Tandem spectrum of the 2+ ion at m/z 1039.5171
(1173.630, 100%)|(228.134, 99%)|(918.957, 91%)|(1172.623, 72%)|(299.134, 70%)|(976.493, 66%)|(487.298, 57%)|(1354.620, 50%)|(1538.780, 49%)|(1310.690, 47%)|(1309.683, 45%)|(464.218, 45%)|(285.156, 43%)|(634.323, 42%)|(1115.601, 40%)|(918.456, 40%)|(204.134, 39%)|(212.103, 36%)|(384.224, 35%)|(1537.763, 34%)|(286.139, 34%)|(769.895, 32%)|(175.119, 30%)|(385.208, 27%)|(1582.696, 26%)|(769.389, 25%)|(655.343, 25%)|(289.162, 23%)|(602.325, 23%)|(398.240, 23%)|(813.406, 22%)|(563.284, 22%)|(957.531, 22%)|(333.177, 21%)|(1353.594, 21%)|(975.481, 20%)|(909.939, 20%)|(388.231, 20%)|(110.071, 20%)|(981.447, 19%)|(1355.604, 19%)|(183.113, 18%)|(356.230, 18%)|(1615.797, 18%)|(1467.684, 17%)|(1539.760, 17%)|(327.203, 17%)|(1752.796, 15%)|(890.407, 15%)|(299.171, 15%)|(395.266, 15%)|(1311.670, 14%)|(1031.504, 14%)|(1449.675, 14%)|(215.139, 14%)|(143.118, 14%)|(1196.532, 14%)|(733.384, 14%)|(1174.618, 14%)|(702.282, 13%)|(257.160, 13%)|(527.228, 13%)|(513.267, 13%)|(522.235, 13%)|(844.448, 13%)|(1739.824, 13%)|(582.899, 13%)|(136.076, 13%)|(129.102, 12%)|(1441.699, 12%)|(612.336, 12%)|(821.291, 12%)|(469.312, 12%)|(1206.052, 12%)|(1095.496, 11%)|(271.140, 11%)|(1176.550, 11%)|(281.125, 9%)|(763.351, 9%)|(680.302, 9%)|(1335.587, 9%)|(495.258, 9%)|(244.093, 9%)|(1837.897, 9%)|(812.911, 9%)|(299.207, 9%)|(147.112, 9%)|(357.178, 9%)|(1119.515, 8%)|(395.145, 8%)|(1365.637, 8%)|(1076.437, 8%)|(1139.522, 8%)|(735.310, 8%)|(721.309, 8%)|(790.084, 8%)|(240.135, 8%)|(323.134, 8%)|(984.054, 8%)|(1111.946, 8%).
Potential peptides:
#1 LEPNSPMHGGTLLEDVVGGR, 0.99
Formula: C88H144N26O30S | Theoretical neutral mass: 2077.0262 Da | Precursor mass error: -3.2 ppm | Bonds covered: 13 of 19
What each peak is: {"110.071": "imm(H)", "175.119": "y1", "215.139": "a2", "281.125": "int(PNS-18)", "289.162": "y3", "299.134": "int(PNS)", "388.231": "y4", "487.298": "y5", "527.228": "int(PNSPM)", "602.325": "y6", "655.343": "y13(2+)", "769.389": "y15(2+)", "769.895": "y15(2+) iso1", "812.911": "y16(2+)", "844.448": "y8", "909.939": "y18-17(2+)", "918.456": "y18(2+)", "957.531": "y9", "1115.601": "y11", "1172.623": "y12", "1173.630": "y12 iso1", "1309.683": "y13", "1310.690": "y13 iso1", "1537.763": "y15", "1538.780": "y15 iso1"}

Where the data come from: This sample is of Homo sapiens origin. Recorded for this sample: clinical group: histologically normal; time: adult; material: testis; extract: basic reversed-phase peptide fractionation; method: basic reversed-phase fractionation, LTQ Orbitrap Elite; fraction: 14. Peptides were generated by digestion with trypsin. Frag. method: HCD.